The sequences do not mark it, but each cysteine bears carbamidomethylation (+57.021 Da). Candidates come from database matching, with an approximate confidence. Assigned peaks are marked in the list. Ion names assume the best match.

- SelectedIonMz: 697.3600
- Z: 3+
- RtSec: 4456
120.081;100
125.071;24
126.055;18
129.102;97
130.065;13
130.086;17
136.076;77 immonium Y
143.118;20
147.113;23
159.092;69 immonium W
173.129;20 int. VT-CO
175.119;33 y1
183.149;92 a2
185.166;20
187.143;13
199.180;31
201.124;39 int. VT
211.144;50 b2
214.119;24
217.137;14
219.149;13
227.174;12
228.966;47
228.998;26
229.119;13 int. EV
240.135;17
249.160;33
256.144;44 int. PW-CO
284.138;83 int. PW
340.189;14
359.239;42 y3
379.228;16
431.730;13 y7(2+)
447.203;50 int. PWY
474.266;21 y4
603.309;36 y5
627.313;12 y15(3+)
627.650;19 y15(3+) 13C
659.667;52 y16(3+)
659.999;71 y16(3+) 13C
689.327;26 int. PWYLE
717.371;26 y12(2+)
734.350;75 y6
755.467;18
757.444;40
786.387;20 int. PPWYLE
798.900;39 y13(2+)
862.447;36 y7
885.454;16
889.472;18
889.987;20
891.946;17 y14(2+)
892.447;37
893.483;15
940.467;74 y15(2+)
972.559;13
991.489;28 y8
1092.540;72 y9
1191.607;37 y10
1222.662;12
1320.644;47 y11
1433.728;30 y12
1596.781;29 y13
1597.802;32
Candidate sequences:
- LPPWYLEVTEKMEDLAR (secure)
Calculated monoisotopic mass: 2089.0554 Da
Precursor error: +1.3 ppm
Cleavages seen: 15 of 16
Measured neutral mass: 2089.058 Da

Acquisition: The sample: organism: Metallosphaera javensis; material: whole cells; treatment: none (host monoculture). Digestion was done with trypsin. Instrument: Orbitrap Exploris 480, HCD.